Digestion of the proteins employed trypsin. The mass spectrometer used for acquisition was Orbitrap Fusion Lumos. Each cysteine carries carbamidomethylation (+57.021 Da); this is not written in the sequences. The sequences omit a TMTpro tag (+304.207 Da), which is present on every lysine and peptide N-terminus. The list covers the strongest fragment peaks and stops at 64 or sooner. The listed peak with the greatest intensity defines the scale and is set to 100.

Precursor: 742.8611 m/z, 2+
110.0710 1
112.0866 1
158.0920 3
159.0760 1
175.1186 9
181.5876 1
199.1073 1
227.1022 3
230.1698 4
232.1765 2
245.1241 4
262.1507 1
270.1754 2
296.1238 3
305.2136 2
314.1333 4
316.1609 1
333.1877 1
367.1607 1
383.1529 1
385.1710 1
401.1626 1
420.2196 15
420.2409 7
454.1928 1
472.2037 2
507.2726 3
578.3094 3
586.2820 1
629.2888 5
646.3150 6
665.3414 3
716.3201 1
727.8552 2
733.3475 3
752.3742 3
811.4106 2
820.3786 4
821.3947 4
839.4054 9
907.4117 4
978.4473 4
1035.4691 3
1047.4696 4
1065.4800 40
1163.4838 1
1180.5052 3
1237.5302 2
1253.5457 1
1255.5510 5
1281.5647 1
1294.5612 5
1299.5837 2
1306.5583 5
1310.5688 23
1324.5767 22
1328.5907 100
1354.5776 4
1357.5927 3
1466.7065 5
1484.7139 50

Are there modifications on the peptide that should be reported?
No.

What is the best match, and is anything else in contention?
DSASSSPESASR (confidence 99%)

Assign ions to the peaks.
precursor+ 1484.7139; y11+ 1065.4800; y4+ 420.2196; b6+ 839.4054; y1+ 175.1186; b1+ 420.2409; y6+ 646.3150; y6-NH3+ 629.2888; b6-H2O+ 821.3947; internal SPE 314.1333; y8+ 820.3786; y10+ 978.4473; y11-H2O+ 1047.4696; y2-NH3+ 245.1241; y9+ 907.4117; b3+ 578.3094; y7+ 733.3475; b5+ 752.3742; b4+ 665.3414; b2+ 507.2726; internal SPE-H2O 296.1238; y1-NH3+ 158.0920; internal PESAS 472.2037; a6+ 811.4106; cleaved tag 305.2136; y3+ 333.1877; y2+ 262.1507; R-NH3 immonium 112.0866; internal PESA 385.1710; y7-NH3+ 716.3201; y3-NH3+ 316.1609

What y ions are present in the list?
y1, y2, y3, y4, y6, y7, y8, y9, y10 and y11.